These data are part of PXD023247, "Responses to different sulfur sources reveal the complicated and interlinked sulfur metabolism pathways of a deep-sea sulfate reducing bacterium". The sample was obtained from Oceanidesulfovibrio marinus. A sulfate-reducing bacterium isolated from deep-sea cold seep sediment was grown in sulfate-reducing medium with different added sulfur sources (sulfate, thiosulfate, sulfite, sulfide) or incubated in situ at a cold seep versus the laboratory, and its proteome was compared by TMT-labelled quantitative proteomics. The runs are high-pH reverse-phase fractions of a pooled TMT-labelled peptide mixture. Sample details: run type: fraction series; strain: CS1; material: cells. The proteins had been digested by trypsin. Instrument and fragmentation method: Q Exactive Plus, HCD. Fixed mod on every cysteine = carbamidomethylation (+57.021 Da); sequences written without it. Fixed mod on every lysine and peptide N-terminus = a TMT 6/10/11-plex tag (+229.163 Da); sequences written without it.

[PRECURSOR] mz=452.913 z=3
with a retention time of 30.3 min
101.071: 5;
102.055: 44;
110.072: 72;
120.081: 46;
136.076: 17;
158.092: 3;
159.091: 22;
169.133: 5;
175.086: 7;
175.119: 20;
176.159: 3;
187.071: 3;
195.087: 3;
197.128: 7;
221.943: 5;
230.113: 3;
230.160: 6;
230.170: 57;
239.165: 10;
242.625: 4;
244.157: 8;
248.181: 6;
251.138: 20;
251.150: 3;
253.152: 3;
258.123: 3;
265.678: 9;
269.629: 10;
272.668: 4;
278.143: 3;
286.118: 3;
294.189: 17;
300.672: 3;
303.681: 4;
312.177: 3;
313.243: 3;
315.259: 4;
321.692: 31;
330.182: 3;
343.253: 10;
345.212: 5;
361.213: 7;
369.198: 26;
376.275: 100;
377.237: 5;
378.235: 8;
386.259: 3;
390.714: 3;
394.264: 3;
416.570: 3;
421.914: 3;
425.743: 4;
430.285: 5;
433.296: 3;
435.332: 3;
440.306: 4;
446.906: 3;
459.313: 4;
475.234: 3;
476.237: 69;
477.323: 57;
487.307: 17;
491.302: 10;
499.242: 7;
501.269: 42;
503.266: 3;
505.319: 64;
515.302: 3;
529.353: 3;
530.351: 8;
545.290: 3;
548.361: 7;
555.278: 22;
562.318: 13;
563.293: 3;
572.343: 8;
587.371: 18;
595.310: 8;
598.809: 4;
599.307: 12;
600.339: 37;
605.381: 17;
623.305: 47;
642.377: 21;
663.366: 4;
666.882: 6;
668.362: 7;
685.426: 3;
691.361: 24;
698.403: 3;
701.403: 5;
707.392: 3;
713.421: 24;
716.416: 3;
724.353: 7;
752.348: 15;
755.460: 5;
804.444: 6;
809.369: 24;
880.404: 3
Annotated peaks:
| m/z | ion |
|---|---|
| 376.275 | y1 |
| 477.323 | y2 |
| 239.165 | y2++ |
| 548.361 | y3 |
| 605.381 | y4 |
| 361.213 | b1 |
| 476.237 | b2 |
| 623.305 | b3 |
| 752.348 | b4 |
| 809.369 | b5 |
| 880.404 | b6 |
| 459.313 | y2-H2O |
| 230.160 | y2-H2O++ |
| 530.351 | y3-H2O |
| 265.678 | y3-H2O++ |
| 587.371 | y4-H2O |
| 294.189 | y4-H2O++ |
| 716.416 | y5-H2O |
| 595.310 | a3 |
| 724.353 | a4 |
| 446.906 | parent-H2O+++ |
| 230.113 | int. GAT |
| 102.055 | E immonium |
| 120.081 | F immonium |
| 230.170 | whole tag |
Peptide: MDFEGATK - secure, 99%
Modified residues: only the fixed ones | Protein match: Branched-chain amino acid ABC transporter substrate-binding protein (DQK91_04950, A0A6P1ZNW6) | Residues: 334-341 | Protein's organism: Oceanidesulfovibrio marinus | Observed mass: 1355.717 Da | Residues the ladder does not order: none